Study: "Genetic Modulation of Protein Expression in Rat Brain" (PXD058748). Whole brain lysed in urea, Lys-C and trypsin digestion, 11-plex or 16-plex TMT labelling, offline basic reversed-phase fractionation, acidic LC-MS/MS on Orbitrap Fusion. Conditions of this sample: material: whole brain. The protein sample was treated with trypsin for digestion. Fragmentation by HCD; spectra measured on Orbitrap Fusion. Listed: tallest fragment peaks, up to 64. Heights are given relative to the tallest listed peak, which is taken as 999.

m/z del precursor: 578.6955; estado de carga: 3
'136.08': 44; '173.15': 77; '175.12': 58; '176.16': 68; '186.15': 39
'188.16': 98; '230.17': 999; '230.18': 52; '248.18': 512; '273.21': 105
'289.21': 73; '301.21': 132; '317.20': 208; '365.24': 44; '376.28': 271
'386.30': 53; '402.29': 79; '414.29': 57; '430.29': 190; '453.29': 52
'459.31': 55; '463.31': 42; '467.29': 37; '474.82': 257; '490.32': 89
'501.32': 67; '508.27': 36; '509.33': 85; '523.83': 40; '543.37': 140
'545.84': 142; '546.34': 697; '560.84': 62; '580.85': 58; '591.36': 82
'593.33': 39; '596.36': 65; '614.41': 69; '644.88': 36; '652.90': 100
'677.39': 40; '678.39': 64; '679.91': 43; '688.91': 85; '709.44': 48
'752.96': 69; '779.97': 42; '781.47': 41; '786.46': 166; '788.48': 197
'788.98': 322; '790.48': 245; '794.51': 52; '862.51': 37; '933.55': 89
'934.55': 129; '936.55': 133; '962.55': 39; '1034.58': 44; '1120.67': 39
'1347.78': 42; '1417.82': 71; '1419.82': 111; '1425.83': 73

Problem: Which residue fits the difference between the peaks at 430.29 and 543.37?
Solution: The gap amounts to 113.08; the matching residue is leucine or isoleucine (L/I) at residue mass 113.08.

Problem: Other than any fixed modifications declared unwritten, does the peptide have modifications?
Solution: Yes, record a TMT 6/10/11-plex tag on the N-terminus, a TMT 6/10/11-plex tag on K7 and a TMT 6/10/11-plex tag on K10.

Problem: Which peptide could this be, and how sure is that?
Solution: [+229.1629]-SILAGDK[+229.1629]TNK[+229.1629]
Assignment confidence: very strong, 99%
Close rivals: none in contention

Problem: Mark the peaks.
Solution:
230.17 → cleaved tag
289.21 → a1
317.20 → b1
376.28 → y1
402.29 → a2
430.29 → b2
474.82 → y4++
490.32 → y2
543.37 → b3
560.84 → y6++
591.36 → y3
596.36 → y7++
614.41 → b4
652.90 → y8++
679.91 → b9++
709.44 → y9++
786.46 → b6
1120.67 → y6

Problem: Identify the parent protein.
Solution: Serine/threonine-protein kinase PAK 1 (Pak1, P35465), residues 57 to 66.

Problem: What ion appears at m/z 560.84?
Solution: The peak at m/z 560.84 is the ion y6++, which here means the last 6 residues (GDKTNK), charge 2+.

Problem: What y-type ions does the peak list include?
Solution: y1, y2, y3, y4, y6, y7, y8 and y9.

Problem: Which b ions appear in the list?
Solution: b1, b2, b3, b4, b6 and b9.